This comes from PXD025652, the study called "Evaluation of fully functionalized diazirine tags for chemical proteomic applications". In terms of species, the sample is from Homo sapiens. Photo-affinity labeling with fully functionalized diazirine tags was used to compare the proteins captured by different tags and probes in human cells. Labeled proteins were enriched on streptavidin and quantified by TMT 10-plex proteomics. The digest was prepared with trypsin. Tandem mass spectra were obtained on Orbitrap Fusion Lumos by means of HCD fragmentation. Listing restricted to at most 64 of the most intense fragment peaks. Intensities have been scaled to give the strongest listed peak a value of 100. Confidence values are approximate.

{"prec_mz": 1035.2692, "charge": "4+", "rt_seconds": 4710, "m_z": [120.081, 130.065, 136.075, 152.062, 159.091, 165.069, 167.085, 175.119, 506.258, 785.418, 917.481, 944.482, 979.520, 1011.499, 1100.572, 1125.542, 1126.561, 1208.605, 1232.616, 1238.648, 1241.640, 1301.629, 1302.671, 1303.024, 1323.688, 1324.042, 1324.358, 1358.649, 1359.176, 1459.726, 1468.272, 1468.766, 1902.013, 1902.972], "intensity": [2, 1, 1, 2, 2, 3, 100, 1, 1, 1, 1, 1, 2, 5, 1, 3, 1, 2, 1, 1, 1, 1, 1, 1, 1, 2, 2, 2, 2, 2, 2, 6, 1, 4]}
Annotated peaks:
136.08	imm(Y)
159.09	imm(W)
175.12	y_1
506.26	y_9 2+
785.42	y_7
1011.50	y_9
1100.57	b_19 2+
1125.54	y_10
1208.61	b_21 2+
1238.65	y_11
1301.63	b_22 2+
1358.65	b_23 2+
1902.97	y_33-NH3 2+
Interpretation: GMQYSHSIITNLLYHVVGWTDWNLALNPEGGPNWVR
Match confidence: 90%
Backbone bonds with an ion: 9 of 35
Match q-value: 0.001
Neutral mass: 4137.048 Da
Residues the ladder does not order: G1-W19, T20-D21, L24-A25, P28-E29, G30-V35